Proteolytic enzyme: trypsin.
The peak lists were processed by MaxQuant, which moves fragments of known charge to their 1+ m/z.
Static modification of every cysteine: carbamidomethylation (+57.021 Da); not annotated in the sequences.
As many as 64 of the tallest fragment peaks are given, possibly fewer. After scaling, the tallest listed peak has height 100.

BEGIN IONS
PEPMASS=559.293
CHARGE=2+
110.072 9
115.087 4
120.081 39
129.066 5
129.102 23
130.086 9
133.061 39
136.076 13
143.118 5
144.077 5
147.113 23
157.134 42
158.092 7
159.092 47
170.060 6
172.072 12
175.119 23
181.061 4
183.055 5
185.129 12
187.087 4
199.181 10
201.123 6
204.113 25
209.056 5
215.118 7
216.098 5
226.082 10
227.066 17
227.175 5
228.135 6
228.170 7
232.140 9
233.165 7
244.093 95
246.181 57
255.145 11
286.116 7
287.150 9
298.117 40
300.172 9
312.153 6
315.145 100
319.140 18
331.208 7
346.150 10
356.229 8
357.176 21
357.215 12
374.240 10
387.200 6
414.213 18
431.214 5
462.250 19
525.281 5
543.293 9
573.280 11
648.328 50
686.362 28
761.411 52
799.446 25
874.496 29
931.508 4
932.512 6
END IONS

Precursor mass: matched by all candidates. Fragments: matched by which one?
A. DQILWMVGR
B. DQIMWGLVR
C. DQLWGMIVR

A, namely DQILWMVGR. For the b and y ions, the match counts are 9 for A, 5 for B and 5 for C.

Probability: 0.99
Fragment ions: 158.092 -> y1-NH3+; 159.092 -> imm(W); 175.119 -> y1+; 216.098 -> a2+; 226.082 -> b2-H2O+; 227.066 -> b2-NH3+; 232.140 -> y2+; 244.093 -> b2+; 331.208 -> y3+; 357.176 -> b3+; 431.214 -> LWM internal; 462.250 -> y4+; 648.328 -> y5+; 761.411 -> y6+; 874.496 -> y7+